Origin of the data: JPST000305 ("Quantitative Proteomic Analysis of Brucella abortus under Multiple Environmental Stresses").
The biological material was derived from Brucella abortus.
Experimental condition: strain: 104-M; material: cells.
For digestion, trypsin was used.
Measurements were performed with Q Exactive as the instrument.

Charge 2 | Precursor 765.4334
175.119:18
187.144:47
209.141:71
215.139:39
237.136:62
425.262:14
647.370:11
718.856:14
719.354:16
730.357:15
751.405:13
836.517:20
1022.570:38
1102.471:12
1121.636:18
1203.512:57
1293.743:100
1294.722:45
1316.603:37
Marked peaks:
- y1, 175.119
- y7, 836.517
- y9, 1022.570
- y10, 1121.636
- y12, 1293.743
- y12 2+, 647.370
- b2, 237.136
- a2, 209.141
Proposed peptide: HVTAVADHLVQALR, 0.90
Formula: C67H112N22O19
Monoisotopic mass: 1528.8474 Da
Matched intensity: 52%
Bonds covered: 5 of 13
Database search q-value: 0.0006
Protein: Ribosomal silencing factor RsfS (rsfS, Q57B49)
Location: 68-81
Species: Brucella abortus
Residues the ladder does not order: H1-V2, T3-A4, A6-D7, H8-L13